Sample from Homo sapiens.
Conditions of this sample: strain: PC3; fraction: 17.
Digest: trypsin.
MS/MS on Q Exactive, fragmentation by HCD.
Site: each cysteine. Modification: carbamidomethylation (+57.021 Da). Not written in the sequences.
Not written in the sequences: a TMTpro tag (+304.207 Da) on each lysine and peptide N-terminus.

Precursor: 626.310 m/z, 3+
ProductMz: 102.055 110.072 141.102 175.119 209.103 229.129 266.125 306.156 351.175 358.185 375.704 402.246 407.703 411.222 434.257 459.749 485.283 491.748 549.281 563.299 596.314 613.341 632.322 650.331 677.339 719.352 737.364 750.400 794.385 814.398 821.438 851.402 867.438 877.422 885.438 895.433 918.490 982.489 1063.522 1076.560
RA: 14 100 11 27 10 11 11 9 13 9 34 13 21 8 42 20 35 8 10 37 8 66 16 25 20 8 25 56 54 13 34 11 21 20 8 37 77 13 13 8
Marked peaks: 175.119 = y1, 402.246 = y3, 549.281 = y4, 677.339 = y5, 814.398 = y6, 407.703 = y6++, 885.438 = y7, 982.489 = y8, 491.748 = y8++, 434.257 = b1, 563.299 = b2, 650.331 = b3, 737.364 = b4, 794.385 = b5, 895.433 = b6, 1063.522 = b8, 485.283 = y4-CH4SO, 613.341 = y5-CH4SO, 750.400 = y6-CH4SO, 375.704 = y6-CH4SO++, 821.438 = y7-CH4SO, 918.490 = y8-CH4SO, 459.749 = y8-CH4SO++, 1076.560 = y10-CH4SO, 632.322 = b3-H2O, 719.352 = b4-H2O, 877.422 = b6-H2O, 867.438 = a6, 209.103 = AH internal, 266.125 = HQ internal, 306.156 = PAH internal, 102.055 = imm. E, 110.072 = imm. H
Interpretation: EESSGTPAHQM(+15.99)NLR (confidence 99%)
Intensity explained: 93% | Protein match: Fermitin family homolog 2 (FERMT2, Q96AC1) | Location: 411-424 | Protein's organism: Homo sapiens | Neutral mass: 1875.908 Da | Stretches of unproven order: N12-L13